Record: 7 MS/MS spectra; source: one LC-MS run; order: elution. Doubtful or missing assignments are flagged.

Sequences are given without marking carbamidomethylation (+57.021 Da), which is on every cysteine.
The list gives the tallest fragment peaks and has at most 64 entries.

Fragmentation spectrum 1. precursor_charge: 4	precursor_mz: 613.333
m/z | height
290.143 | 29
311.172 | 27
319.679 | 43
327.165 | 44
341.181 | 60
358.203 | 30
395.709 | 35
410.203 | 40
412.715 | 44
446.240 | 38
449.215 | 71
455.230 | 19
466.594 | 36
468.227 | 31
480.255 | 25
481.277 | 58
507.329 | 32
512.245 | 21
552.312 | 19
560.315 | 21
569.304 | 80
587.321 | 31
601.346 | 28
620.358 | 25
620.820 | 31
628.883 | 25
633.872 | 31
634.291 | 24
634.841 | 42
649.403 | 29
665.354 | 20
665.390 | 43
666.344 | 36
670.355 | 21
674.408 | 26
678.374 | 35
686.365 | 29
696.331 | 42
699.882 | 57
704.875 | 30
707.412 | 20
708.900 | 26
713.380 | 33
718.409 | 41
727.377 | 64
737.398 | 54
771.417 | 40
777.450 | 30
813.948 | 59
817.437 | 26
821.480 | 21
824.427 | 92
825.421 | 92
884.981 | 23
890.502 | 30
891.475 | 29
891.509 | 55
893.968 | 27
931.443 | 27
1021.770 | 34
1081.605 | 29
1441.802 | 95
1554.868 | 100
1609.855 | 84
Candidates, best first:
1. IAPKPGTPGAPKPATGNAPGTPNPNK 90%
Explained intensity: 39% | Protein: Translation initiation factor IF-2 (infB, A5FJF9)
Annotated peaks: 1441.80 -> b16, 824.43 -> y8, 1609.86 -> b18-NH3, 569.30 -> y5, 727.38 -> y7, 341.18 -> y3-NH3, 813.95 -> b18^2+, 481.28 -> b16^3+, 327.17 -> y6-NH3^2+, 412.72 -> y8^2+, 665.39 -> b7, 410.20 -> int TPNP, 507.33 -> b5, 633.87 -> b14-NH3^2+, 890.50 -> b10, 358.20 -> y3, 817.44 -> precursor^3+, 512.25 -> int PATGNA, 670.36 -> y6, 455.23 -> y4-NH3, 552.31 -> int PKPATG

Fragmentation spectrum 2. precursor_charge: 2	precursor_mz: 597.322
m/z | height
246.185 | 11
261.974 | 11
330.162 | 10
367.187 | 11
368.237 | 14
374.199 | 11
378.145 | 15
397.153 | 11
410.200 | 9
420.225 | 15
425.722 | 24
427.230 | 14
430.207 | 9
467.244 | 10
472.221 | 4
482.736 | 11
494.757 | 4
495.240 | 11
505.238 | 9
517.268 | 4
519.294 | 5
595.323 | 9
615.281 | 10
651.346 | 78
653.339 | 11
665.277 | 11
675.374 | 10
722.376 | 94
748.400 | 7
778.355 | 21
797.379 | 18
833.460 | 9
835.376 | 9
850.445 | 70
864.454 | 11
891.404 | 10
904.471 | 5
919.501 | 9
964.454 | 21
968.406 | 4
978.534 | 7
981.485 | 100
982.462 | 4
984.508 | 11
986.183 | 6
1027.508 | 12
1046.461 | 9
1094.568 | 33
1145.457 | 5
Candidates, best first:
1. VIMQAGGIGYGK 90%
Explained intensity: 52% | Protein: Phosphoribosylformylglycinamidine synthase (purL, A0A1J7BM76)
Annotated peaks: 981.49 -> y10, 722.38 -> y8, 651.35 -> y7, 850.45 -> y9, 1094.57 -> y11, 425.72 -> y9^2+, 964.45 -> y10-NH3, 482.74 -> y10-NH3^2+

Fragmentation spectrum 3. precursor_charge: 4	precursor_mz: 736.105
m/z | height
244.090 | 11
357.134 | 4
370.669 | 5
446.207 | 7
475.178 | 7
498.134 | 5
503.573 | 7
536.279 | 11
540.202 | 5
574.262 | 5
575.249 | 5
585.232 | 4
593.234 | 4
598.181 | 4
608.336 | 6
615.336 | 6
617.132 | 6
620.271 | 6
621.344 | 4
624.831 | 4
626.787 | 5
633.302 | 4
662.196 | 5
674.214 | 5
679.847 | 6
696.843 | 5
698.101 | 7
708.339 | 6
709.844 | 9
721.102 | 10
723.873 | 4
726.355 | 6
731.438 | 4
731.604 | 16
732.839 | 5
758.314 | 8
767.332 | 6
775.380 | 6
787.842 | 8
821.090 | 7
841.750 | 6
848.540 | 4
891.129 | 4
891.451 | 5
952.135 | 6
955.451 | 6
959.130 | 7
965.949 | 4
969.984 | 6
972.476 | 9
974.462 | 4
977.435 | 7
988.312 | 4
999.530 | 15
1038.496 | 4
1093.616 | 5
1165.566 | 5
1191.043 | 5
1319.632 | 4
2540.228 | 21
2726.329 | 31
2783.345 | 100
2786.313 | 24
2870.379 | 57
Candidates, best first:
1. ASGGEAFFVKGDSSSASDNKHMVEVAVSK 90%
Explained intensity: 47% | Protein: NAD(P)-dependent dehydrogenase, short-chain alcohol dehydrogenase family (SAMN05444388_10357, A0A1M5KFU3)
Annotated peaks: 2783.35 -> y27, 2870.38 -> y28, 2726.33 -> y26, 2540.23 -> y24, 731.60 -> precursor-H2O^4+, 999.53 -> y9, 615.34 -> y6-NH3, 620.27 -> b7, 767.33 -> b8, 731.44 -> y7, 974.46 -> y19^2+, 1038.50 -> y20^2+, 621.34 -> y11^2+, 965.95 -> y19-NH3^2+

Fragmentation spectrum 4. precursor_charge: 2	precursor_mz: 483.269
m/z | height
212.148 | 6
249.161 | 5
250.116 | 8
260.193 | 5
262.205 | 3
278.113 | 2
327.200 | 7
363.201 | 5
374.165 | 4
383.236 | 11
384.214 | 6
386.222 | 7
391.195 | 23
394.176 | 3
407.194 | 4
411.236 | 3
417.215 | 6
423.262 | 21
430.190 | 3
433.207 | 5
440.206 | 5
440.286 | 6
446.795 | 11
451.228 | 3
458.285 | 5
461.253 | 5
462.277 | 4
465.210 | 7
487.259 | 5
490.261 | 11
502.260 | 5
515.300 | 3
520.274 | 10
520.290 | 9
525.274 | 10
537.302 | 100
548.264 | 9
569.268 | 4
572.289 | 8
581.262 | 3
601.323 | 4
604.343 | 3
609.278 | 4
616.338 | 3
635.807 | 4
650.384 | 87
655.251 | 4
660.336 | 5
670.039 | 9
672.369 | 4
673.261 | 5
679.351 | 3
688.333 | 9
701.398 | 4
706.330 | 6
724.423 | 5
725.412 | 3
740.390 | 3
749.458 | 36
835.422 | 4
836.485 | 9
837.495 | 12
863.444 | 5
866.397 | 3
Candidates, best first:
1. ESVINYIK 99%
Explained intensity: 58%
Annotated peaks: 537.30 -> y4, 650.38 -> y5, 749.46 -> y6, 391.20 -> int INY, 423.26 -> y3, 490.26 -> int VINY, 525.27 -> b5-H2O, 520.27 -> y4-NH3, 688.33 -> b6-H2O, 836.49 -> y7, 250.12 -> int NY-CO, 327.20 -> int VIN, 706.33 -> b6, 260.19 -> y2, 278.11 -> int NY

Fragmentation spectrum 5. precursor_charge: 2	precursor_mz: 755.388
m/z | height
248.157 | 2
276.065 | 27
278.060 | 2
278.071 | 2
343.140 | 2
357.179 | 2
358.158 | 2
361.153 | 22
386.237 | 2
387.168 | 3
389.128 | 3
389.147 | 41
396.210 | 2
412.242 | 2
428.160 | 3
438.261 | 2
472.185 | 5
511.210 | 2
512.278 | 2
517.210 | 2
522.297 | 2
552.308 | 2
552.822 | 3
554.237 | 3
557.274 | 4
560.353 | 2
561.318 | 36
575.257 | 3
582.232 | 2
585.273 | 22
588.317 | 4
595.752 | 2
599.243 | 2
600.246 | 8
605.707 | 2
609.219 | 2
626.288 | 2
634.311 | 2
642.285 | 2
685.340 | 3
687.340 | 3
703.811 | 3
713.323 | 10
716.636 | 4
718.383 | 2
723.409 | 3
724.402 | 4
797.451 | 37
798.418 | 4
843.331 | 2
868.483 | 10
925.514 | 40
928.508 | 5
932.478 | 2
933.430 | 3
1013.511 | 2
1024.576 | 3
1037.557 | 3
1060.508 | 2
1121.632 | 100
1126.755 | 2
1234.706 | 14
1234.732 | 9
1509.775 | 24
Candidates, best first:
1. CDIPVGAPLNSPAAK 99%
Explained intensity: 74% | Protein: Lipoprotein (SAMN05444388_101606, A0A1M5GX44)
Annotated peaks: 1121.63 -> y12, 389.15 -> b3, 925.51 -> y10, 797.45 -> y8, 561.32 -> y12^2+, 276.07 -> b2, 1509.78 -> precursor, 361.15 -> a3, 585.27 -> b5, 1234.71 -> y13, 713.32 -> b7, 868.48 -> y9, 557.27 -> a5, 1024.58 -> y11, 552.31 -> y12-H2O^2+, 642.29 -> b6, 386.24 -> y4

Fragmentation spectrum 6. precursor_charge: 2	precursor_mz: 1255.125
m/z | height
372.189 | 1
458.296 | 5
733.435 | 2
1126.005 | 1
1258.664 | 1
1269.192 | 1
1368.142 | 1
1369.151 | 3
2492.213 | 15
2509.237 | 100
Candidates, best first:
1. QFAEATHSYNQSAVELQFPTIK 60%
2. something unlisted 40%
Annotated peaks: 2509.24 -> precursor, 458.30 -> y4, 733.44 -> y6

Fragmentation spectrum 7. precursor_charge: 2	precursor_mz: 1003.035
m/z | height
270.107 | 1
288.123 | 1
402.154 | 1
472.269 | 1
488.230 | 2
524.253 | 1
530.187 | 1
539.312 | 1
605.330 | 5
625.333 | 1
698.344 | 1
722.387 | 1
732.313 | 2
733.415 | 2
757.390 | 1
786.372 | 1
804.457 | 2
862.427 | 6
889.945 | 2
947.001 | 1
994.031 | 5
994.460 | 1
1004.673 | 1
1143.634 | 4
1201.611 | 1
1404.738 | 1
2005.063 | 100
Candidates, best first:
1. LISSAENFPEIAKPVFDK 90%
Explained intensity: 88% | Protein: Fused isobutyryl-CoA mutase (icmF, A5FHG1)
Annotated peaks: 2005.06 -> precursor, 862.43 -> b8, 994.03 -> precursor-H2O^2+, 605.33 -> y5, 1143.63 -> y10, 804.46 -> y7, 889.95 -> y16^2+, 733.42 -> y6, 1404.74 -> y12, 472.27 -> b5, 1201.61 -> b11, 539.31 -> int PEIAK, 698.34 -> b7-NH3

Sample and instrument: This sample is of Flavobacterium johnsoniae origin. Outer membrane or OMV proteins digested by FASP with trypsin; nanoLC (C18 Aurora 25 cm, 60 min gradient) on timsTOF Pro with DDA-PASEF. Sample details: medium: CYE medium. The proteins were cleaved with trypsin. MS/MS acquired on timsTOF Pro.